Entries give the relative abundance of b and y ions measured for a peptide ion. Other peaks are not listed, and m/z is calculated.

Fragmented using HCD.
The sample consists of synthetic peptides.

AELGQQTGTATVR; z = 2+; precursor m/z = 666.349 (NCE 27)
175.119  12 [y1]
201.087  71 [b2]
274.187  7 [y2]
314.171  17 [b3]
353.198  2 [y7(2+)]
371.193  11 [b4]
375.235  15 [y3]
417.227  3 [y8(2+)]
446.272  18 [y4]
481.257  15 [y9(2+)]
499.251  15 [b5]
509.767  7 [y10(2+)]
547.320  11 [y5]
566.309  78 [y11(2+)]
604.341  67 [y6]
627.310  12 [b6]
630.831  4 [y12(2+)]
705.389  95 [y7]
728.357  8 [b7]
833.448  94 [y8]
886.427  2 [b9]
957.464  2 [b10]
961.506  25 [y9]
1018.528  100 [y10]
1131.612  22 [y11]

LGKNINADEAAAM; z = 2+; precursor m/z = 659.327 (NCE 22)
150.058  43 [y1]
221.095  84 [y2]
292.133  15 [y3]
299.208  3 [b3]
363.170  8 [y4]
413.251  3 [b4]
413.725  2 [b8(2+)]
478.246  10 [b9(2+)]
492.212  6 [y5]
513.764  54 [b10(2+)]
526.335  19 [b5]
549.283  100 [b11(2+)]
584.801  91 [b12(2+)]
602.785  2 [y12(2+)]
607.239  7 [y6]
640.378  13 [b6]
678.276  5 [y7]
711.415  17 [b7]
792.319  8 [y8]
826.442  9 [b8]
955.484  10 [b9]
1019.446  1 [y10]
1026.521  23 [b10]
1097.559  58 [b11]
1168.596  22 [b12]
1204.563  1 [y12]

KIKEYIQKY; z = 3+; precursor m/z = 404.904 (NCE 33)
182.081  78 [y1]
242.186  39 [b2]
250.166  4 [b4(2+)]
276.163  4 [y4(2+)]
310.176  100 [y2]
388.239  9 [b6(2+)]
422.216  17 [y6(2+)]
438.235  35 [y3]
486.263  26 [y7(2+)]
499.324  4 [b4]
542.805  9 [y8(2+)]
551.319  22 [y4]
662.387  17 [b5]
714.382  9 [y5]
775.471  9 [b6]
843.425  13 [y6]
971.520  4 [y7]

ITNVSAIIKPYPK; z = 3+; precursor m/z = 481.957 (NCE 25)
215.139  15 [b2]
244.166  6 [y2]
465.295  3 [y8(2+)]
504.282  5 [y4]
508.811  16 [y9(2+)]
558.345  16 [y10(2+)]
586.320  2 [b6]
615.366  78 [y11(2+)]
632.377  6 [y5]
665.890  100 [y12(2+)]
745.461  10 [y6]
858.545  6 [y7]
929.582  6 [y8]
1016.614  22 [y9]
1115.682  2 [y10]

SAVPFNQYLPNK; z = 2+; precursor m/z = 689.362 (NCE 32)
147.113  7 [y1]
159.076  52 [b2]
258.145  17 [b3]
261.156  11 [y2]
355.198  1 [b4]
358.208  100 [y3]
471.293  21 [y4]
560.793  78 [y9(2+)]
610.327  6 [y10(2+)]
634.356  13 [y5]
762.414  6 [y6]
876.457  29 [y7]
1023.526  17 [y8]
1120.579  57 [y9]
1219.647  1 [y10]

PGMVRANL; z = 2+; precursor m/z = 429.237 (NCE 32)
132.102  5 [y1]
155.081  15 [b2]
286.122  3 [b3]
363.689  2 [b7(2+)]
473.283  5 [y4]
572.352  11 [y5]
703.392  20 [y6]
726.372  5 [b7]
760.413  100 [y7]

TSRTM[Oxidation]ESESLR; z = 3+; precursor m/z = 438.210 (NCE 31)
175.119  41 [y1]
188.121  2 [y3(2+)]
189.087  18 [b2]
223.622  5 [b4(2+)]
288.203  15 [y2]
297.139  16 [b5(2+)]
345.188  12 [b3]
361.661  11 [b6(2+)]
375.235  92 [y3]
446.236  17 [b4]
504.278  100 [y4]
562.772  42 [y9(2+)]
591.310  75 [y5]
593.271  36 [b5]
606.288  55 [y10(2+)]
720.352  28 [y6]
722.314  19 [b6]
809.346  5 [b7]
938.388  2 [b8]

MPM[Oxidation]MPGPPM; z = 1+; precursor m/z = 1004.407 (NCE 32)
229.101  3 [b2]
247.111  15 [y2]
344.164  100 [y3]
376.136  27 [b3]
401.185  16 [y4]
498.238  89 [y5]
507.176  13 [b4]
629.279  12 [y6]
661.251  9 [b6]
873.367  2 [y8]

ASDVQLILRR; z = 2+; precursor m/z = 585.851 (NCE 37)
159.076  13 [b2]
175.119  100 [y1]
274.103  53 [b3]
331.220  5 [y2]
335.740  6 [y5(2+)]
373.172  17 [b4]
399.769  12 [y6(2+)]
444.304  8 [y3]
449.303  96 [y7(2+)]
498.795  2 [b9(2+)]
501.230  9 [b5]
506.817  13 [y8(2+)]
550.333  11 [y9(2+)]
557.388  15 [y4]
614.314  8 [b6]
670.472  15 [y5]
727.398  4 [b7]
798.531  13 [y6]
996.584  13 [b9]

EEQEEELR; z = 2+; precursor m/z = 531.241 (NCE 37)
175.119  68 [y1]
259.092  21 [b2]
288.203  99 [y2]
387.151  4 [b3]
417.246  54 [y3]
516.194  2 [b4]
546.288  83 [y4]
675.331  100 [y5]
803.389  60 [y6]
932.432  4 [y7]

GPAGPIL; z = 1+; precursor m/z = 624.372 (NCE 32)
132.102  2 [y1]
155.081  58 [b2]
226.119  27 [b3]
245.186  13 [y2]
283.140  37 [b4]
342.239  100 [y3]
380.193  21 [b5]
399.260  47 [y4]
493.277  88 [b6]
567.350  14 [y6]